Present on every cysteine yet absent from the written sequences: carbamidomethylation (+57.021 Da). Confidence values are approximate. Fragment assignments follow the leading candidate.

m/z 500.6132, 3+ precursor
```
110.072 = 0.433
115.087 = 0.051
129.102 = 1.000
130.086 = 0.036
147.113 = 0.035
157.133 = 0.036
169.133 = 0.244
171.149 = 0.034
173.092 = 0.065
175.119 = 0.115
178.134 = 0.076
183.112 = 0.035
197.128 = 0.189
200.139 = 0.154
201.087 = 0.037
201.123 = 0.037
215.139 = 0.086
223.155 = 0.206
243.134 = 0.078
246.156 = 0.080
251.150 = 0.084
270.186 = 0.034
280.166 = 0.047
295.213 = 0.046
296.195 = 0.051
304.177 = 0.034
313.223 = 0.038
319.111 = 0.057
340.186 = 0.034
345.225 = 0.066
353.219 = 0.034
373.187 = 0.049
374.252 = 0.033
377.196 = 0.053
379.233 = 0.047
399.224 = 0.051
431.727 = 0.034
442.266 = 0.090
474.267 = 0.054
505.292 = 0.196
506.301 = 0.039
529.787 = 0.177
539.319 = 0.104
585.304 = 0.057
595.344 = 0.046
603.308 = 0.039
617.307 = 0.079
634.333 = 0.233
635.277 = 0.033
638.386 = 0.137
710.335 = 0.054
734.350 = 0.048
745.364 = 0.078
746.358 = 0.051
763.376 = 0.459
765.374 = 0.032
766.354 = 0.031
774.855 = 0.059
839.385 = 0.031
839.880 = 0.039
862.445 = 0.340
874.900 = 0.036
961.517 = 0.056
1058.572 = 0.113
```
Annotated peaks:
147.113	y_1 +K
374.252	y_3 +RA
505.292	y_4 +M
634.333	y_5 +E
763.376	y_6 +E
862.445	y_7 +V
431.727	y_7++
961.517	y_8 +V
1058.572	y_9 +P
529.787	y_9++
200.139	b_2 +AK
313.223	b_3 +I
442.266	b_4 +E
539.319	b_5 +P
638.386	b_6 +V
129.102	y_1-H2O
130.086	y_1-NH3
201.123	y_2-NH3
617.307	y_5-NH3
745.364	y_6-H2O
373.187	y_6-H2O++
585.304	y_10-H2O++
183.112	b_2-NH3
295.213	b_3-H2O
296.195	b_3-NH3
169.133	int. PV-CO
197.128	int. PV
215.139	int. IE-CO
243.134	int. IE
340.186	int. IEP
Suggested sequence: AKIEPVVEEMRAK (0.99)
Molecular formula: C65H114N18O20S
Monoisotopic mass: 1498.8177 Da
Share of listed intensity explained: 66%
Cleavages seen: 10 of 12
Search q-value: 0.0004
Observed mass: 1498.818 Da
Order taken from the database: A1-K2, R11-A12

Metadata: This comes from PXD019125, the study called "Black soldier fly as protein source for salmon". The material is from Salmo salar. The sample: material: skin mucus; time: 7 weeks of feeding. Digestion was done with trypsin. Instrument used: Q Exactive. Fragmentation used: HCD.